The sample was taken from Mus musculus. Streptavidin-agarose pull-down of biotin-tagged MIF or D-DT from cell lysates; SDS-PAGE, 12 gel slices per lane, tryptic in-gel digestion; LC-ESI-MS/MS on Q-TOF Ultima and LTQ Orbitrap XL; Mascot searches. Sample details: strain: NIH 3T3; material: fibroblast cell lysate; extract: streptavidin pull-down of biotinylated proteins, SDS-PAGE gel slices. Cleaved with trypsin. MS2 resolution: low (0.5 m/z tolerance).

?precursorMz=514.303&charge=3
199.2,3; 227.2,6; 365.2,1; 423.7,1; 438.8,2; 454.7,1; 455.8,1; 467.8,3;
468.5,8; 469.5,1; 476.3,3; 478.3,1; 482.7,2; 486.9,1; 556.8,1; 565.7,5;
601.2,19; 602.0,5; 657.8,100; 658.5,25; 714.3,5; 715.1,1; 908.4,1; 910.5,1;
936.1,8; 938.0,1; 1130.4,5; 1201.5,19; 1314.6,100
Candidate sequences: {"LLLQQLEVAVETGK": "strong"}
PTMs: none | Elemental formula: C69H121N17O22 | Calculated mass: 1539.8872 Da | Intensity explained: 79% | Backbone bonds with an ion: 4 of 13 | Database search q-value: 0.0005 | Source protein: N-alpha-acetyltransferase 25, NatB auxiliary subunit (Naa25, Q8BWZ3)
Assigned peaks:
199.2,3 <a2>; 227.2,6 <b2>; 365.2,1 <unknown>; 423.7,1 <unknown>; 438.8,2 <unknown>; 454.7,1 <unknown>; 455.8,1 <unknown>; 467.8,3 <unknown>;
468.5,8 <b4>; 469.5,1 <b4 isotope>; 476.3,3 <unknown>; 478.3,1 <unknown>; 482.7,2 <unknown>; 486.9,1 <unknown>; 556.8,1 <unknown>; 565.7,5 <unknown>;
601.2,19 <y11 2+>; 602.0,5 <unknown>; 657.8,100 <y12 2+>; 658.5,25 <unknown>; 714.3,5 <y13 2+>; 715.1,1 <unknown>; 908.4,1 <unknown>; 910.5,1 <unknown>;
936.1,8 <unknown>; 938.0,1 <unknown>; 1130.4,5 <unknown>; 1201.5,19 <y11>; 1314.6,100 <y12>